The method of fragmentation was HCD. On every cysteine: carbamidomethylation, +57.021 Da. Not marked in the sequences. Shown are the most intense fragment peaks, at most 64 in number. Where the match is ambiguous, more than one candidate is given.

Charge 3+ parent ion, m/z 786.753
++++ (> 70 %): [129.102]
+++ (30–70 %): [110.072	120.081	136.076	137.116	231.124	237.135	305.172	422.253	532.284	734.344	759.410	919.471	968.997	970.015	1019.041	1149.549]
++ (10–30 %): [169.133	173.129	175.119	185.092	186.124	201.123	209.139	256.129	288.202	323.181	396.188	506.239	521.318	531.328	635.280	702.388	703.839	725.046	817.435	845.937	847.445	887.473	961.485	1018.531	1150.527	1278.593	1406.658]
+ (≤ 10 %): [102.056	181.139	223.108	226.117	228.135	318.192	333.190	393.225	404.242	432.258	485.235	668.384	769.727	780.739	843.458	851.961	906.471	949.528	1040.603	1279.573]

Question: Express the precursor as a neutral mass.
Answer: 2357.237 Da. Working: subtract the proton mass 1.00728 from the m/z, then multiply by 3.

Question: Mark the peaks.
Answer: immonium E 102.056 | immonium H 110.072 | immonium F 120.081 | y1+ 175.119 | b2+ 186.124 | internal HV-CO 209.139 | internal NI 228.135 | internal HV 237.135 | b3-H2O+ 305.172 | b3+ 323.181 | internal FGK 333.190 | b4-H2O+ 404.242 | b4+ 422.253 | internal VFGK 432.258 | y4+ 506.239 | b5+ 521.318 | y5+ 635.280 | b6+ 668.384 | y12++ 703.839 | y19+++ 725.046 | y6+ 734.344 | parent-H2O+++ 780.739 | y14++ 817.435 | y15++ 845.937 | y7+ 847.445 | y16++ 919.471 | y8+ 961.485 | y17++ 968.997 | y18++ 1018.531 | b19-H2O++ 1019.041 | y10+ 1149.549 | y11+ 1278.593 | y12+ 1406.658

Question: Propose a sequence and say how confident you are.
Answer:
  GKHVVFGKVKEGMNIVEAMER	confident, 99%